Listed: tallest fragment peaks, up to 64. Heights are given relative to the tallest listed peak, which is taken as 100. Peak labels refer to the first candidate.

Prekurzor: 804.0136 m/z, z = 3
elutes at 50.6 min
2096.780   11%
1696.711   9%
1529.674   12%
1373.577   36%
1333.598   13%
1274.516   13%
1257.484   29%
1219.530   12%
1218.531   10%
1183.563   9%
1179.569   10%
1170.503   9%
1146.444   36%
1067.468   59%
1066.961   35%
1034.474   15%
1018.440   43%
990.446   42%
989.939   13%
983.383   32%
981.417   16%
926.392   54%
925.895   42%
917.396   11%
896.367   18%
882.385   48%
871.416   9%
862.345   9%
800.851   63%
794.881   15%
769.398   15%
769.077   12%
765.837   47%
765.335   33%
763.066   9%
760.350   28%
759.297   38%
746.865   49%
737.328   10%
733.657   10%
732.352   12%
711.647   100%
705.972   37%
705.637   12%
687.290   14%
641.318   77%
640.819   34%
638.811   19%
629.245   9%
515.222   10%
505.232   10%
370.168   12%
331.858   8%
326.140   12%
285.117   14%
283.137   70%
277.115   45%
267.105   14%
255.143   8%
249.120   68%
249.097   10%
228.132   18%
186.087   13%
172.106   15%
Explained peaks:
711.647	y19+++
283.137	internal-PGQ
249.120	a2
800.851	y14++
1067.468	y19++ iso1
926.392	y16++ iso1
882.385	y15++
765.837	y13++ iso1
277.115	b2
1018.440	y18++
925.895	y16++
990.446	y17++ iso1
759.297	y6
1373.577	y11
1146.444	y9
1066.961	y19++
765.335	y13++
983.383	y8
1257.484	y10-NH3
228.132	internal-VQ
896.367	y7
981.417	y17-NH3++
267.105	y2-H2O
285.117	y2
687.290	y11++
1274.516	y10
186.087	internal-GQ
989.939	y17++
370.168	internal-PGQS
1529.674	y13
917.396	y16-NH3++
629.245	b6-NH3
Hits:
1. FEPGQSYAGVVQYSHSQMQEH picked at isotope +1	0.85
Calculated monoisotopic mass: 2408.0492 Da
Protein: Collagen alpha-1(VI) chain (COL6A1, P12109)
Organism: Homo sapiens
Order not fixed by the main ion series: F1-E2, G9-V10, S16-Q19, E20-H21

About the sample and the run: The material is from Homo sapiens. Sample conditions: strain: HCA2-hTert; material: primary fibroblasts; genotype: wild type; treatment: heavy SILAC labeling (13C6 Arg, 13C6 Lys); time: 4 days of labeling; medium: SILAC MEM with 15% dialyzed FBS; setting: confluent quiescent culture; fraction: 5. Fragmentation used: HCD.